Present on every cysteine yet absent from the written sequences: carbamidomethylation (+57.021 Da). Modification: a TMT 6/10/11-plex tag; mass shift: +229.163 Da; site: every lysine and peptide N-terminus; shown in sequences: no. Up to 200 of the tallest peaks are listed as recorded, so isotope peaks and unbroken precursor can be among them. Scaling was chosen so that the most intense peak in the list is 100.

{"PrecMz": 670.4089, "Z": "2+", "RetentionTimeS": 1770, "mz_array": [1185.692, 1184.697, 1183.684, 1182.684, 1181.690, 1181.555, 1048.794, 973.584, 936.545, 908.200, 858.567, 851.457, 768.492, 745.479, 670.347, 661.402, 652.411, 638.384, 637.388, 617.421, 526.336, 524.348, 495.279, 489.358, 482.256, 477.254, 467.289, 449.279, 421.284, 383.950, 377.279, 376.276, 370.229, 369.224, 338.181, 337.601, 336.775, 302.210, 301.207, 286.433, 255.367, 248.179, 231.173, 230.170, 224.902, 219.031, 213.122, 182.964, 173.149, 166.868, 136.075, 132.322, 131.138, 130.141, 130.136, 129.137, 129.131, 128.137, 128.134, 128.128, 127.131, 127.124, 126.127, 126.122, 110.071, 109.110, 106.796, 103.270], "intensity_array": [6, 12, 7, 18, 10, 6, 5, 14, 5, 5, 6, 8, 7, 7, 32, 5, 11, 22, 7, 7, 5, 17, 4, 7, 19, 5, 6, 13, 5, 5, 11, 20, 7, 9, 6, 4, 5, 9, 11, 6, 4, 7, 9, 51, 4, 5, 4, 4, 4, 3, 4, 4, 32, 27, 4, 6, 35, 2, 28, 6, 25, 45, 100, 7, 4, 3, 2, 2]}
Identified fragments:
376.276 → y1+ +K
489.358 → y2+ +L
617.421 → y3+ +Q
745.479 → y4+ +Q
858.567 → y5+ +L
973.584 → y6+ +D
482.256 → b2+ +HD
851.457 → b5+ +LQQ
661.402 → precursor-H2O++
110.071 → immonium H
230.170 → whole tag
126.122 → reporter
126.127 → reporter
127.124 → reporter
127.131 → reporter
128.128 → reporter
128.134 → reporter
128.137 → reporter
129.131 → reporter
129.137 → reporter
130.136 → reporter
130.141 → reporter
131.138 → reporter
231.173 → whole tag isotope
377.279 → y1+ isotope
Possible identities:
1) HDLQQLK - confident
Modified residues: only the fixed ones | Formula: C54[13C]8H104N14[15N]2O16 | Calculated mass: 1338.8025 Da | Explained intensity: 60% | Backbone bonds with an ion: 6 of 6 | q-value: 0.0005 | Protein's organism: Felis catus | Order taken from the database: none

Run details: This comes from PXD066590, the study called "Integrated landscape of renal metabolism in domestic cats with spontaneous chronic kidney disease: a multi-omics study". In terms of species, the sample is from Felis catus. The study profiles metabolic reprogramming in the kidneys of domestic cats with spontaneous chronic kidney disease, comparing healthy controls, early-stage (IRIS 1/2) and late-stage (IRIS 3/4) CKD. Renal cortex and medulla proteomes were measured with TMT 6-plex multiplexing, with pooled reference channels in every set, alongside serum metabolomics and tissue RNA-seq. The sample: material: kidney cortex. Enzyme: trypsin. Instrument used: Orbitrap Fusion Lumos.